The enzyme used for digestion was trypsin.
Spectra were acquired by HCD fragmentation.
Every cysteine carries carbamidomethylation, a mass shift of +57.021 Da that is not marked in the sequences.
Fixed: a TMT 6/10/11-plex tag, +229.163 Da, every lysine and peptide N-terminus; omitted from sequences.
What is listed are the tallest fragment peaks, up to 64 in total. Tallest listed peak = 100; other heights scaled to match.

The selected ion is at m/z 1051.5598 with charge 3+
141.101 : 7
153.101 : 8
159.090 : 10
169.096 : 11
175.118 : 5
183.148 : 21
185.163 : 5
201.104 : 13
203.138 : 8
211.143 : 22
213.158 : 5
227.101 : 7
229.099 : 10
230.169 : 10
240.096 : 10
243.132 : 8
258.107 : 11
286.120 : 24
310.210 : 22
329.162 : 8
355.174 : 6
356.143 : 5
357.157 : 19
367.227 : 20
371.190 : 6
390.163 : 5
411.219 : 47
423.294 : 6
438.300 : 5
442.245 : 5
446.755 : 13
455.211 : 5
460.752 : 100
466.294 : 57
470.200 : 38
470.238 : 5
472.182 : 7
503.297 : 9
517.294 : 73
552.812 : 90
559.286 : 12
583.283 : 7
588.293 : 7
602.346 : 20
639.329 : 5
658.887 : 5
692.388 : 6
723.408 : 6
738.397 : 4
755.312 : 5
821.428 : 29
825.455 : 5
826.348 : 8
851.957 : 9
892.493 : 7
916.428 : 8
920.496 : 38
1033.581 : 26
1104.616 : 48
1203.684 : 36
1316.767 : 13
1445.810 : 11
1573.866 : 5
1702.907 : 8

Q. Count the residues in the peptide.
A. 27 residues long.

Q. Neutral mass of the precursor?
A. Mass (neutral) 3151.658 Da, computed as (m/z − 1.00728) × 3.

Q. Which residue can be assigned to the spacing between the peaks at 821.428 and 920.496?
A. With a residue mass of 99.068, valine (V) matches the gap of 99.068.

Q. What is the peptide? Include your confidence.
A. HVPEEVLAVLEQEPIVLPAWDPMGALA (prob. 99%)

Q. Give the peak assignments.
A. 141.101 is PA-CO internal, 159.090 is W immonium, 169.096 is PA internal, 183.148 is PI-CO internal, 185.163 is VL-CO internal, 201.104 is PM-CO internal, 203.138 is y2+, 211.143 is PI internal, 213.158 is VL internal, 227.101 is PE internal, 229.099 is PM internal, 230.169 is intact tag, 240.096 is EQ-H2O internal, 243.132 is LE internal, 258.107 is EQ internal, 286.120 is PMG internal, 310.210 is PIV internal, 355.174 is PAW internal, 356.143 is PEE internal, 357.157 is PMGA internal, 367.227 is b1+, 371.190 is LEQ internal, 411.219 is b5++, 423.294 is PIVL internal, 438.300 is a2+, 455.211 is VPEE internal, 460.752 is b6++, 466.294 is b2+, 470.200 is PAWD internal, 470.238 is PMGAL internal, 517.294 is b7++, 552.812 is b8++, 559.286 is y6+, 602.346 is b9++, 639.329 is PEEVLA internal, 658.887 is b10++, 692.388 is b4+, 723.408 is b11++, 821.428 is b5+, 851.957 is b13++, 920.496 is b6+, 1033.581 is b7+, 1104.616 is b8+, 1203.684 is b9+, 1316.767 is b10+, 1445.810 is b11+, 1573.866 is b12+, 1702.907 is b13+

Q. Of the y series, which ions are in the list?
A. y2 and y6.

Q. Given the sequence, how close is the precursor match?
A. The calculated m/z is 1051.5683, so the error is -8.1 ppm.

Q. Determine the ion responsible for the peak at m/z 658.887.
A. At m/z 658.887 the ion is b10++, which denotes the first 10 residues (HVPEEVLAVL), charge 2+.

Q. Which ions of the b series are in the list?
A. b1, b2, b4, b5, b6, b7, b8, b9, b10, b11, b12 and b13.